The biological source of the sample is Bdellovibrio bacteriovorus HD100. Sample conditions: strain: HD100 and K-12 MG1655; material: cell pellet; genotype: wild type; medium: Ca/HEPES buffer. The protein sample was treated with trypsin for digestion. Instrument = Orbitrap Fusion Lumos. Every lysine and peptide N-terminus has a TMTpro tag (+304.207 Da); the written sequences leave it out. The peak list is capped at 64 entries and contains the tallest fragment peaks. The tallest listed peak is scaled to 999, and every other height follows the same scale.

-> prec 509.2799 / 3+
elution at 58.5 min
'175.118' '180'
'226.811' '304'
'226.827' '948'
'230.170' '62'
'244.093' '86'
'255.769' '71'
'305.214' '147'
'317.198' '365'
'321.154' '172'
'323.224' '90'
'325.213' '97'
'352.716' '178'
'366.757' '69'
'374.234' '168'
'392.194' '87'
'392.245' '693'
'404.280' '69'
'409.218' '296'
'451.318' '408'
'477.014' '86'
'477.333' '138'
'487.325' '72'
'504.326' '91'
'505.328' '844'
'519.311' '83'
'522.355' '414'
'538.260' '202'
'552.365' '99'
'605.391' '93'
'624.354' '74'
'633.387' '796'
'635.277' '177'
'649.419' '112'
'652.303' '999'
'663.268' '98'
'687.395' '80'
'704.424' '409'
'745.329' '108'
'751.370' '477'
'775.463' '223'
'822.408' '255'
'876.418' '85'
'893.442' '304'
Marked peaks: 175.118 = y(1) +R, 409.218 = y(3) +AY, 538.260 = y(4) +E, 652.303 = y(5) +N, 751.370 = y(6) +V, 822.408 = y(7) +A, 893.442 = y(8) +A, 392.245 = b(1) +S, 505.328 = b(2) +L, 633.387 = b(3) +Q, 704.424 = b(4) +A, 775.463 = b(5) +A, 321.154 = y(2)-NH3, 392.194 = y(3)-NH3, 635.277 = y(5)-NH3, 876.418 = y(8)-NH3, 687.395 = b(4)-NH3, 477.333 = a(2), 605.391 = a(3), 244.093 = NE internal, 305.214 = intact tag
Assignment: SLQAAVNEAYR
Probability: 0.99
PTMs: only the fixed ones
Theoretical neutral mass: 1524.8221 Da
Precursor mass error: -2.8 ppm
Share of listed intensity explained: 62%
Backbone bonds with an ion: 9 of 10
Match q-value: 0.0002
Protein match: DNA mismatch repair protein MutL (mutL, Q6MMR0)
Position in protein: 263-273
Measured neutral mass: 1524.818 Da
Order taken from the database: A9-Y10